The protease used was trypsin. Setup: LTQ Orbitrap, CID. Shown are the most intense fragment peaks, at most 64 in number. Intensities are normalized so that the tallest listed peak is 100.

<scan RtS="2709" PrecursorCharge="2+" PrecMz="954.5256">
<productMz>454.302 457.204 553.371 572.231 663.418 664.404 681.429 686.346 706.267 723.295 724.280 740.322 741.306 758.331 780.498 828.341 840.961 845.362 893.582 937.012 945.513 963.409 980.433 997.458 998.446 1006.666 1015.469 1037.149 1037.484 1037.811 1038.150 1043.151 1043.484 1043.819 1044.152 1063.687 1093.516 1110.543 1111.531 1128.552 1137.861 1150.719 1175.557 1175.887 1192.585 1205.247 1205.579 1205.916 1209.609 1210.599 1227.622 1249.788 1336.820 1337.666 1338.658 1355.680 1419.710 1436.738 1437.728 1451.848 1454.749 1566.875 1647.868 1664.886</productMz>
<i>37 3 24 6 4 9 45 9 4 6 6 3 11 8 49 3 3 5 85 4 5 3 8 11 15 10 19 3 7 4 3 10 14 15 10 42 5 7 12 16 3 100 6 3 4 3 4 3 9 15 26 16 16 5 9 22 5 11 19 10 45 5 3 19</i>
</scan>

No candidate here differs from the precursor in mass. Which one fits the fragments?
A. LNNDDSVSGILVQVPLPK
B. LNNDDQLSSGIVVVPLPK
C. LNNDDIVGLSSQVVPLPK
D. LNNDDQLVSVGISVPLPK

LNNDDSVSGILVQVPLPK, option A. Matched b and y ions by option: 23 for A, 11 for B, 13 for C and 11 for D.

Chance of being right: 0.99
Fragment ions: 454.302 (y4) | 553.371 (y5) | 681.429 (y6) | 780.498 (y7) | 893.582 (y8) | 1006.666 (y9) | 1063.687 (y10) | 1150.719 (y11) | 1249.788 (y12) | 1336.820 (y13) | 1451.848 (y14) | 1566.875 (y15) | 840.961 (y16²⁺) | 457.204 (b4) | 572.231 (b5) | 758.331 (b7) | 845.362 (b8) | 1015.469 (b10) | 1128.552 (b11) | 1227.622 (b12) | 1355.680 (b13) | 1454.749 (b14) | 1664.886 (b16) | 664.404 (y6-NH3) | 740.322 (b7-H2O) | 741.306 (b7-NH3) | 828.341 (b8-NH3) | 997.458 (b10-H2O) | 998.446 (b10-NH3) | 1110.543 (b11-H2O) | 1111.531 (b11-NH3) | 1209.609 (b12-H2O) | 1210.599 (b12-NH3) | 1337.666 (b13-H2O) | 1338.658 (b13-NH3) | 1436.738 (b14-H2O) | 1437.728 (b14-NH3) | 1647.868 (b16-NH3) | 945.513 (precursor-H2O²⁺)